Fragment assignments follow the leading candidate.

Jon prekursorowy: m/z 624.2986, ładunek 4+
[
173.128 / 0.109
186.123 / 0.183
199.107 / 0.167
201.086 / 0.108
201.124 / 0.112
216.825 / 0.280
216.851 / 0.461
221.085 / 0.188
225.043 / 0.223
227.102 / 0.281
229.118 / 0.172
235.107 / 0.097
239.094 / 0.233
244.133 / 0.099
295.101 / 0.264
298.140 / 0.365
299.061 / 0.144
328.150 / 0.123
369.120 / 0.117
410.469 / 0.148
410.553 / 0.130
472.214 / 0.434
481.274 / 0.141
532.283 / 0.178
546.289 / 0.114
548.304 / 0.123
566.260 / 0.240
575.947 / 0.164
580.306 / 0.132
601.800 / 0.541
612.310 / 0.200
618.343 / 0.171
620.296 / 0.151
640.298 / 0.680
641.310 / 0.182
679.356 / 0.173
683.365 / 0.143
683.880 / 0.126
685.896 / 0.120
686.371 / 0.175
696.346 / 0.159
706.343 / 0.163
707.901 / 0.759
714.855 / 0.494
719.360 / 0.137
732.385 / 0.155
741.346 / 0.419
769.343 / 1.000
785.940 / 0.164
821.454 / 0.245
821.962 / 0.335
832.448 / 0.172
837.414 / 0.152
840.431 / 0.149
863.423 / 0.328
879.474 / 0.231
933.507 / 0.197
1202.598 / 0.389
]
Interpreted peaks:
244.133 y2-H2O
298.140 int EPA
328.150 int EPT
472.214 b4
575.947 y15+++
601.800 y10++
612.310 a6
618.343 y5
640.298 b6
706.343 y12-NH3++
714.855 y12++
741.346 a7
769.343 b7
863.423 y15++
1202.598 y10
First choice: RGEEPAEPAEPEPTEAWKDLDK [very likely]
Modifications: none | Formula: C108H164N28O40 | Mass error: -0.3 ppm | Explained intensity: 40%

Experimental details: The analysed material came from Mus musculus. Sample details: strain: NRAS-mutated mouse melanoma cells; material: cultured melanoma cells; medium: HAM F-12 with 10% fetal bovine serum; extract: anti-ARAF immunoprecipitation, on-bead tryptic digest. Proteolytic enzyme: trypsin. Instrument = Q Exactive HF-X; fragmentation = HCD.